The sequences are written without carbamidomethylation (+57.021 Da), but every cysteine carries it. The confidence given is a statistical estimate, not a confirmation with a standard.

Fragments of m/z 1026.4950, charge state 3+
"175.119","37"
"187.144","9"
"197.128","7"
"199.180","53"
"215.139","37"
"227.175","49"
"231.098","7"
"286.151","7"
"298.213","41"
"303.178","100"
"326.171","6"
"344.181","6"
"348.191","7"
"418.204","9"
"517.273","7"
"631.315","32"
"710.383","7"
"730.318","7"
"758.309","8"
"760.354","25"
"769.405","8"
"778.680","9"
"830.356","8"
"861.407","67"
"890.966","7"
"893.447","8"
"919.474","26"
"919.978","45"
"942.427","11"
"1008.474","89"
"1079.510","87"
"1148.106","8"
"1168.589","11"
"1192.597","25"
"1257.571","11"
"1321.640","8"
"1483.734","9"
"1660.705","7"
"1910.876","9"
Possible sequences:
1. LIALYDDNHISIDGDTEIAFTENVDQR - confident
Modifications: none; Theoretical neutral mass: 3076.4625 Da; Share of listed intensity explained: 75%; Backbone bonds with an ion: 15 of 26; Source protein: transketolase (KK1_031309, A0A151RWZ7); Protein's organism: Cajanus cajan; Observed mass: 3076.463 Da; Order not fixed by the main ion series: L4-I10, S11-D13, G14-T16
Peak labels: 175.12: y1 +R, 303.18: y2 +Q, 418.20: y3 +D, 517.27: y4 +V, 631.32: y5 +N, 760.35: y6 +E, 861.41: y7 +T, 1008.47: y8 +F, 1079.51: y9 +A, 1192.60: y10 +I, 1321.64: y11 +E, 227.18: b2 +LI, 298.21: b3 +A, 1168.59: b10, 1483.73: b13 +SID, 286.15: y2-NH3, 199.18: a2, 231.10: internal TE, 326.17: internal TEI-H2O, 344.18: internal TEI, 348.19: internal ALY

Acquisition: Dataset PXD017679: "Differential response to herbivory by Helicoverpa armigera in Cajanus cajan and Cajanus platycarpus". Organism: Cajanus cajan. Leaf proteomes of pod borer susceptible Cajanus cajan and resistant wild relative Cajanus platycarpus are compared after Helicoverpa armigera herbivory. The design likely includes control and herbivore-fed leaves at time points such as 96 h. Recorded for this sample: material: leaf. Proteolysis was carried out with trypsin. The instrument used was Q Exactive HF.